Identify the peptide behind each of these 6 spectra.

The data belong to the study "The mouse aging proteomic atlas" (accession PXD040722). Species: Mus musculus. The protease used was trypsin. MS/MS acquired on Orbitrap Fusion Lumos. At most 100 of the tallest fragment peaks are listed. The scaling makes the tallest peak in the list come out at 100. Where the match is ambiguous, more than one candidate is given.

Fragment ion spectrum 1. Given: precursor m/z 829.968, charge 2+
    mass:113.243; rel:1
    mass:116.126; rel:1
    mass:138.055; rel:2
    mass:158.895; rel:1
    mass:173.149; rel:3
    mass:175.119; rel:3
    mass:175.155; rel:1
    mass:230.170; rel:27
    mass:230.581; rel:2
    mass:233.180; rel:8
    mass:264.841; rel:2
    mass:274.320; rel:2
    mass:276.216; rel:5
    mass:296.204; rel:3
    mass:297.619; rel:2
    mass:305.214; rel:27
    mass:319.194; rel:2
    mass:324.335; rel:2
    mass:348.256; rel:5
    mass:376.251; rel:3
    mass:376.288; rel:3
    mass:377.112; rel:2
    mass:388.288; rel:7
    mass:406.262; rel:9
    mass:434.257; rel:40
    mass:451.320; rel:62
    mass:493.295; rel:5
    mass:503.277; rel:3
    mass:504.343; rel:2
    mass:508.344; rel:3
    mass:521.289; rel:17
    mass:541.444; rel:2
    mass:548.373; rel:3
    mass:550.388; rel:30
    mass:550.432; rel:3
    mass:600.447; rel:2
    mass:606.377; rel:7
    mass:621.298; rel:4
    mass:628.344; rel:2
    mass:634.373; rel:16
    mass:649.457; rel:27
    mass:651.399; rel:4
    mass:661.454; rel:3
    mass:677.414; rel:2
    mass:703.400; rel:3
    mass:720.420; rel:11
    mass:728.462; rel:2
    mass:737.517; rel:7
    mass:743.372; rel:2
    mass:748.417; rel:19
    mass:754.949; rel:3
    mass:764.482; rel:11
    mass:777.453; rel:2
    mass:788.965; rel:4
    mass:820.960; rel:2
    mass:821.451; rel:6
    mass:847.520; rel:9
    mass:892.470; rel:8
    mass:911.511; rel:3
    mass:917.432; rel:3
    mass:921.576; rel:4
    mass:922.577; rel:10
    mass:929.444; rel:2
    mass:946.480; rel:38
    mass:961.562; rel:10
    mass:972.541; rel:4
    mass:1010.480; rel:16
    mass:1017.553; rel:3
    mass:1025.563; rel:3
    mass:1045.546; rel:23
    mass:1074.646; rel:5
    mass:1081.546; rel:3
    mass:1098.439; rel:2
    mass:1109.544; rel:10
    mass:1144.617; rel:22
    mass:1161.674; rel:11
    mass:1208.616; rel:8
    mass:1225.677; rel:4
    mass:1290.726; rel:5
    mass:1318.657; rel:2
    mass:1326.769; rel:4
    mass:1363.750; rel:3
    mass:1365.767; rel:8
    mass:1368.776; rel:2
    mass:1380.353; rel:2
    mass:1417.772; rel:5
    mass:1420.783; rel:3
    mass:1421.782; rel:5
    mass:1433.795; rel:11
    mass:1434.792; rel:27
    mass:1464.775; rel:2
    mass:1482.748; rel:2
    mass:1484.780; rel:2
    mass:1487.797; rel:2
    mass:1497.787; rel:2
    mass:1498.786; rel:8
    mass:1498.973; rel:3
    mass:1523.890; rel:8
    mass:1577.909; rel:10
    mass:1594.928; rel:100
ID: (+304.21)-ESLNM(+15.99)DVVK(+304.21)
Confidence: near certain, 99%
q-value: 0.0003
Peaks accounted for: 451.320 (y1) | 550.388 (y2) | 649.457 (y3) | 764.482 (y4) | 911.511 (y5) | 1025.563 (y6) | 1225.677 (y8) | 434.257 (b1) | 521.289 (b2) | 634.373 (b3) | 748.417 (b4) | 1010.480 (b6) | 1109.544 (b7) | 1208.616 (b8) | 847.520 (y5-CH4SO) | 961.562 (y6-CH4SO) | 1074.646 (y7-CH4SO) | 1161.674 (y8-CH4SO) | 503.277 (b2-H2O) | 946.480 (b6-CH4SO) | 1045.546 (b7-CH4SO) | 1144.617 (b8-CH4SO) | 406.262 (a1) | 493.295 (a2) | 606.377 (a3) | 720.420 (a4) | 1081.546 (a7) | 820.960 (precursor-H2O^2) | 821.451 (precursor-NH3^2) | 377.112 (int. NM(+15.99)D) | 305.214 (tag ion)

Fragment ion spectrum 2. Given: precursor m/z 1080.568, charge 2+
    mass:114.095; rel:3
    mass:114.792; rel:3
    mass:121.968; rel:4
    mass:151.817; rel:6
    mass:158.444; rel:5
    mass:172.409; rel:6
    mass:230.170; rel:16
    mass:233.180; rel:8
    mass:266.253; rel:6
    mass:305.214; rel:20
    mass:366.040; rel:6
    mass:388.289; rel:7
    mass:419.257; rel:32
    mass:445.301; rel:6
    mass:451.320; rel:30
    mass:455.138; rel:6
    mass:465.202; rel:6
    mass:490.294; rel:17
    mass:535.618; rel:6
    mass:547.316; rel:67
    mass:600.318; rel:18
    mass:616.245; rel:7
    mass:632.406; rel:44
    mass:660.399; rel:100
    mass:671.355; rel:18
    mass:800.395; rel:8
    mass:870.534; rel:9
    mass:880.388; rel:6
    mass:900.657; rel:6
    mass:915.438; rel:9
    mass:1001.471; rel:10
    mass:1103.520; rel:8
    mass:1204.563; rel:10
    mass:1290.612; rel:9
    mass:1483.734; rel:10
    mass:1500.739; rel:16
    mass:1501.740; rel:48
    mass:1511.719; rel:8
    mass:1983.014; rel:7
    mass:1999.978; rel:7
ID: [+304.2071]-NAGLPLSTTSNEAC[+45.9877]K[+304.2071]
Confidence: very likely, 90%
Peaks accounted for: 451.320 (y1) | 600.318 (y2) | 671.355 (y3) | 800.395 (y4) | 1001.471 (y6) | 1500.739 (y11) | 419.257 (b1) | 490.294 (b2) | 547.316 (b3) | 660.399 (b4) | 870.534 (b6) | 632.406 (a4) | 305.214 (tag ion)

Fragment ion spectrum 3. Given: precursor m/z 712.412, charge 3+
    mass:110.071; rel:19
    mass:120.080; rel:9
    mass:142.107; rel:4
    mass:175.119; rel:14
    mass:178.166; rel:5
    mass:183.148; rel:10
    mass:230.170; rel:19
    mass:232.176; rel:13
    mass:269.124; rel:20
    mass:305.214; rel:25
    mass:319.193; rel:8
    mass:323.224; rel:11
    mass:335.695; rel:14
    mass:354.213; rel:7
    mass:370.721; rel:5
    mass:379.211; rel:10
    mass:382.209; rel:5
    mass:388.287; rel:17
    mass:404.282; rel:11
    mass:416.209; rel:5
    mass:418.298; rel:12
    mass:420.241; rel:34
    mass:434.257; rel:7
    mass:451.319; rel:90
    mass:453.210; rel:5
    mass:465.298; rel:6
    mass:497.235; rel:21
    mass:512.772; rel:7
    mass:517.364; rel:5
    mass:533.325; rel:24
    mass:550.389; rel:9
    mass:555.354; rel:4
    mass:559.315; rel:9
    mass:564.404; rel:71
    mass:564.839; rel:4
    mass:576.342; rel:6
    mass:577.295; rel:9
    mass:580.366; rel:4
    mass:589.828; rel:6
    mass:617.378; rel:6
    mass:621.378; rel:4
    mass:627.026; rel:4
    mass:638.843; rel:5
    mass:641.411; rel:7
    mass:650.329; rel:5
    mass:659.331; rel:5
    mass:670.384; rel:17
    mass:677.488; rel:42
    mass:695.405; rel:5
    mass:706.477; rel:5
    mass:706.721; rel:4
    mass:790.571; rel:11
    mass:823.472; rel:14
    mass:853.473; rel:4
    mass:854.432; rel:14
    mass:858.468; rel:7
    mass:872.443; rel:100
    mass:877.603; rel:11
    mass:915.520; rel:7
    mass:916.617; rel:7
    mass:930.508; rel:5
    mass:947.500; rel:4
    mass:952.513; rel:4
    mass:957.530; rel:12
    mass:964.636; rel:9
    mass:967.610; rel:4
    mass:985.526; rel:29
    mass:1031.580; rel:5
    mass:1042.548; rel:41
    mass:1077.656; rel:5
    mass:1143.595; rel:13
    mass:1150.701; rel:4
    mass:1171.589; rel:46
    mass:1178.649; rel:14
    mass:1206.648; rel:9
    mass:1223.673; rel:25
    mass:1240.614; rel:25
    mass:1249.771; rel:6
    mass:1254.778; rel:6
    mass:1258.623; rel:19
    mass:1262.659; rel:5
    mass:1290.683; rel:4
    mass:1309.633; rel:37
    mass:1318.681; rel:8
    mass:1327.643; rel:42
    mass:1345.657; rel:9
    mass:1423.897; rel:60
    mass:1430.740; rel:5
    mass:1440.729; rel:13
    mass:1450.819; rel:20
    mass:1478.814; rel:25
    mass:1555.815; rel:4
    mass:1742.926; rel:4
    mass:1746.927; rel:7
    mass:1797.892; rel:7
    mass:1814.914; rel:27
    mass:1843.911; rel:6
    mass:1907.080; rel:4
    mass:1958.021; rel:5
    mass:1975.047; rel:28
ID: (+304.21)-DLHSDLGESSLILK(+304.21)
Confidence: near certain, 99%
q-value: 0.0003
Peaks accounted for: 451.319 (y1) | 564.404 (y2) | 677.488 (y3) | 790.571 (y4) | 877.603 (y5) | 964.636 (y6) | 1150.701 (y8) | 420.241 (b1) | 533.325 (b2) | 670.384 (b3) | 335.695 (b3^2) | 379.211 (b4^2) | 872.443 (b5) | 985.526 (b6) | 1042.548 (b7) | 1171.589 (b8) | 1258.623 (b9) | 1345.657 (b10) | 854.432 (b5-H2O) | 512.772 (b7-H2O^2) | 577.295 (b8-H2O^2) | 1240.614 (b9-H2O) | 1327.643 (b10-H2O) | 1440.729 (b11-H2O) | 957.530 (a6) | 1143.595 (a8) | 453.210 (int. LHSD) | 110.071 (Imm-H) | 305.214 (tag ion)

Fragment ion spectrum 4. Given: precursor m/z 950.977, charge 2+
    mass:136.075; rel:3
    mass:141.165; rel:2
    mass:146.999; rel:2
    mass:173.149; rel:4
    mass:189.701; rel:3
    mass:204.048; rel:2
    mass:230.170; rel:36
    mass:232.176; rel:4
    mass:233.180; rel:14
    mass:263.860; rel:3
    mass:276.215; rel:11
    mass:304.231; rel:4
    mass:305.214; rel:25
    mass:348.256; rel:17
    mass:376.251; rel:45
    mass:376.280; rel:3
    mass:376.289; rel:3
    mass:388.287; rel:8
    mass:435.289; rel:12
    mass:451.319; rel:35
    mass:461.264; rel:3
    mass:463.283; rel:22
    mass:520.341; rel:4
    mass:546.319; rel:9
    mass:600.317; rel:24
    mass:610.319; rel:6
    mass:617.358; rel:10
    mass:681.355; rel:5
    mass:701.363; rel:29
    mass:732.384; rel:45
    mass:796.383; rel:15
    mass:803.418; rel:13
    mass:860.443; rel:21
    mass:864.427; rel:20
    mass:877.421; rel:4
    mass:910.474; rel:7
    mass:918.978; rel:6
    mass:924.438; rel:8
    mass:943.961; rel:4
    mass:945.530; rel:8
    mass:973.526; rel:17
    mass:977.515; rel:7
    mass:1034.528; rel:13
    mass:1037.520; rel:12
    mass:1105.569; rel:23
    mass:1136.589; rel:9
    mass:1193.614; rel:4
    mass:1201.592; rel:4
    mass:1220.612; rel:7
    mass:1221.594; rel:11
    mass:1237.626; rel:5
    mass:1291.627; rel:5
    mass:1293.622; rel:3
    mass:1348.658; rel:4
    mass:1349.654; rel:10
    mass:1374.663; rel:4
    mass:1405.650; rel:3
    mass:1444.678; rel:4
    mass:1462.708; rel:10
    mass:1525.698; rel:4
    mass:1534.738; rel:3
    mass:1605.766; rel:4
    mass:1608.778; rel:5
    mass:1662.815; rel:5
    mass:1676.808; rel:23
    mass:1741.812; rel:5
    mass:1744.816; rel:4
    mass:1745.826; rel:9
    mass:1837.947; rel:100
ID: [+304.2071]-ASM[+15.9949]ADAGLYTC[+45.9877]K[+304.2071]
Confidence: very likely, 90%
Peaks accounted for: 451.319 (y1) | 600.317 (y2) | 701.363 (y3) | 864.427 (y4) | 977.515 (y5) | 1034.528 (y6) | 1105.569 (y7) | 1291.627 (y9) | 1525.698 (y11) | 376.251 (b1) | 463.283 (b2) | 610.319 (b3) | 681.355 (b4) | 796.383 (b5) | 924.438 (b7) | 1037.520 (b8) | 1374.663 (y10-CH4SO) | 546.319 (b3-CH4SO) | 617.358 (b4-CH4SO) | 732.384 (b5-CH4SO) | 803.418 (b6-CH4SO) | 860.443 (b7-CH4SO) | 973.526 (b8-CH4SO) | 1136.589 (b9-CH4SO) | 348.256 (a1) | 435.289 (a2) | 918.978 (precursor-CH4SO^2) | 136.075 (Imm-Y) | 305.214 (tag ion)

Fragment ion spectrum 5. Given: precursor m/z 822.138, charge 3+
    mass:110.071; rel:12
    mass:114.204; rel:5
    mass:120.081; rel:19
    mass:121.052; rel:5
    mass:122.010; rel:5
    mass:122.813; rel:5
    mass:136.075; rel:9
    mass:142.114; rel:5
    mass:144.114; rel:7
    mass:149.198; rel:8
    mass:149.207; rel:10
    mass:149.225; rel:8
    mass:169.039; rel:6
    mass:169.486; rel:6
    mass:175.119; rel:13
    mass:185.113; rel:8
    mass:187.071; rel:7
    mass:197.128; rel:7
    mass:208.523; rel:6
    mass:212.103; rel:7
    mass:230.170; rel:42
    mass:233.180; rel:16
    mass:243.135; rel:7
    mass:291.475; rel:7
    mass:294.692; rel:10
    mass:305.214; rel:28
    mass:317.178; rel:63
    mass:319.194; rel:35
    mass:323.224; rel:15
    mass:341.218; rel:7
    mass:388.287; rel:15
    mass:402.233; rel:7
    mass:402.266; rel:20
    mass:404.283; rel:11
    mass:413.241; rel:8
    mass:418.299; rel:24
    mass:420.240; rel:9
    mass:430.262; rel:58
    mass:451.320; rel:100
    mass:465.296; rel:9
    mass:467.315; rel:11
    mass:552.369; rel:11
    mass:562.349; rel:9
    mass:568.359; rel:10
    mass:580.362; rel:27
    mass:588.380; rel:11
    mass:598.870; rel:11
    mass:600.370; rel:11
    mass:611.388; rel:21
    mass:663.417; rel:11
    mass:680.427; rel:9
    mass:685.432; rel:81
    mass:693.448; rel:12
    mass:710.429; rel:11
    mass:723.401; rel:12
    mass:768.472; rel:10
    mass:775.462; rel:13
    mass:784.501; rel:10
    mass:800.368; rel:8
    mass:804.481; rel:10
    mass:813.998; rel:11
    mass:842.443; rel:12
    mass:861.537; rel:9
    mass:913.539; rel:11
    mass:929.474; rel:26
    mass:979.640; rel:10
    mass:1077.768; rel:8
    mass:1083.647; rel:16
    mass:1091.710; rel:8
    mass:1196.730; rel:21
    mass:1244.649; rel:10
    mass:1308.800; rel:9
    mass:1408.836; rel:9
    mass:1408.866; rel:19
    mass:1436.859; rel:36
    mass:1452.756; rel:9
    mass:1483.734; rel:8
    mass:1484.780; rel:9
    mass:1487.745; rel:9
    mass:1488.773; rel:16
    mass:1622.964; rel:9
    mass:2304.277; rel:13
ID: [+304.2071]-LK[+304.2071]ELESQVSC[+45.9877]LEK[+304.2071]
Confidence: very likely, 90%
Peaks accounted for: 451.320 (y1) | 580.362 (y2) | 693.448 (y3) | 842.443 (y4) | 929.474 (y5) | 418.299 (b1) | 979.640 (b3) | 611.388 (b5^2) | 1308.800 (b6) | 1436.859 (b7) | 768.472 (b8^2) | 1622.964 (b9) | 562.349 (y2-H2O) | 1408.866 (a7) | 804.481 (int. K[+304.2071]ELE) | 305.214 (tag ion)

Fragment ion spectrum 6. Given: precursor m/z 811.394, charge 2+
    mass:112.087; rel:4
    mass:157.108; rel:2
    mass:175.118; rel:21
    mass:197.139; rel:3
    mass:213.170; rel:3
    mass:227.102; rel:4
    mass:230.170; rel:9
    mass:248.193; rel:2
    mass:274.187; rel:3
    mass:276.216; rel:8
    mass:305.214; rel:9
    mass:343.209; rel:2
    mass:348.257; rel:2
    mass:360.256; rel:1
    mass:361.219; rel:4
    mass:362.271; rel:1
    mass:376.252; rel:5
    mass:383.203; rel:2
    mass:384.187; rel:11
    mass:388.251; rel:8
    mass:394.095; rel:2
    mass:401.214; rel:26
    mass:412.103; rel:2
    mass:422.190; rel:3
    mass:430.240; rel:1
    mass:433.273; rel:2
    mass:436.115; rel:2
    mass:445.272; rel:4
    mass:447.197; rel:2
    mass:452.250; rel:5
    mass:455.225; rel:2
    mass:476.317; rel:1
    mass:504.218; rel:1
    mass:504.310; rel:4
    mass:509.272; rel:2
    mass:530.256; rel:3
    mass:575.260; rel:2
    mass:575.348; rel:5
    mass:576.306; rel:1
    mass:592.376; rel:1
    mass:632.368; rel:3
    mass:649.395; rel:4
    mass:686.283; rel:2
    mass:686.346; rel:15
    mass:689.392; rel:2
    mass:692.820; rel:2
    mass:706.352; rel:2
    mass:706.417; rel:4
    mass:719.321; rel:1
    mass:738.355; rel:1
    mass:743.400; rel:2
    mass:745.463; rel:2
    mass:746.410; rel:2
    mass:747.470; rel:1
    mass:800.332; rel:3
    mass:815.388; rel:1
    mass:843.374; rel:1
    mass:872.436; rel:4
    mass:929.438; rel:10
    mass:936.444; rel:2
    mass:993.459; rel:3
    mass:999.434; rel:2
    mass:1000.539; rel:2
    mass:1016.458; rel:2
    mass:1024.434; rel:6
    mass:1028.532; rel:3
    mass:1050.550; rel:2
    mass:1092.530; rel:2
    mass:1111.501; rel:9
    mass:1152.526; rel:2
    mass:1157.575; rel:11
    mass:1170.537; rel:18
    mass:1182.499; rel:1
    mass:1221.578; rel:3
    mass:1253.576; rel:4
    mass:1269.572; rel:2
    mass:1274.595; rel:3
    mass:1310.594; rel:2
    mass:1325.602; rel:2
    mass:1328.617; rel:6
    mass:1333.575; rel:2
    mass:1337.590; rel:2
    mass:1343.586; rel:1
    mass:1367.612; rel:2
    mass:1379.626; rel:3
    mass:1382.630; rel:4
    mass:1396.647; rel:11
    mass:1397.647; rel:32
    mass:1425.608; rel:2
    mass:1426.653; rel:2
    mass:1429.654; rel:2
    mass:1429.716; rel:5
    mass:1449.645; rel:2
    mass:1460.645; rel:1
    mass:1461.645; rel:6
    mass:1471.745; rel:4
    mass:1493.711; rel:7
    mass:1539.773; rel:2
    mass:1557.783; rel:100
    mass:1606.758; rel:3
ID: (+304.21)-M(+15.99)GPSGGEGVEPER
Confidence: near certain, 99%
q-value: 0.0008
Peaks accounted for: 175.118 (y1) | 401.214 (y3) | 530.256 (y4) | 686.346 (y6) | 815.388 (y7) | 929.438 (y9) | 1016.458 (y10) | 1170.537 (y12) | 452.250 (b1) | 509.272 (b2) | 936.444 (b7) | 993.459 (b8) | 1092.530 (b9) | 1221.578 (b10) | 157.108 (y1-H2O) | 383.203 (y3-H2O) | 384.187 (y3-NH3) | 999.434 (y10-NH3) | 1152.526 (y12-H2O) | 445.272 (b2-CH4SO) | 743.400 (b6-CH4SO) | 1028.532 (b9-CH4SO) | 1157.575 (b10-CH4SO) | 1429.654 (b12-H2O) | 112.087 (Imm-R-NH3) | 305.214 (tag ion)